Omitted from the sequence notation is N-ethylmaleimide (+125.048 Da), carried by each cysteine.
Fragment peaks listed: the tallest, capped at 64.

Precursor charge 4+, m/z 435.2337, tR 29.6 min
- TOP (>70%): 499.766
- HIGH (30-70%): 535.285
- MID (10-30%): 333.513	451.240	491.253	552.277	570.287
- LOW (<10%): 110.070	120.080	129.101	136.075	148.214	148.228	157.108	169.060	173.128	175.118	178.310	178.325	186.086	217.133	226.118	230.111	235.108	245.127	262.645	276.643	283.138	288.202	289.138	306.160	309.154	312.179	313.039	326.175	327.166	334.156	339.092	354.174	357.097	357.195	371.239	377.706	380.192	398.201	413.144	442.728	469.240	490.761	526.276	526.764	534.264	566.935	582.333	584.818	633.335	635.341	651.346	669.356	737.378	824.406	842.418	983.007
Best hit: PQTAATVAPFSQAHRR
Chance of being right: 0.99
Formula: C75H120N26O22
Precursor mass error: -0.8 ppm
Share of listed intensity explained: 81%
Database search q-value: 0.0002
Taxon: Rhodotorula toruloides
Residues the ladder does not order: P1-Q2, S11-R15
Annotated peaks: 110.070 (imm. H), 120.080 (imm. F), 157.108 (y1-H2O), 175.118 (y1), 217.133 (internal PF-CO), 226.118 (b2), 230.111 (internal QT), 235.108 (internal FS), 245.127 (internal PF), 309.154 (b3-H2O), 327.166 (b3), 333.513 (y8(3+)), 357.195 (y9(3+)), 377.706 (y6(2+)), 380.192 (b4-H2O), 398.201 (b4), 442.728 (y7-NH3(2+)), 451.240 (y7(2+)), 469.240 (b5), 490.761 (y8-H2O(2+)), 491.253 (y8-NH3(2+)), 499.766 (y8(2+)), 526.276 (y9-H2O(2+)), 535.285 (y9(2+)), 552.277 (b6-H2O), 570.287 (b6), 584.818 (y10(2+)), 635.341 (y11(2+)), 651.346 (b7-H2O), 669.356 (b7), 737.378 (y6-NH3)

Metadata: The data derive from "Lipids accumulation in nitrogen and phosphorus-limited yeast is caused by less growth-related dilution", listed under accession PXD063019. The study's record names Yarrowia lipolytica and Rhodotorula toruloides. enzyme=trypsin. Fragmentation | HCD.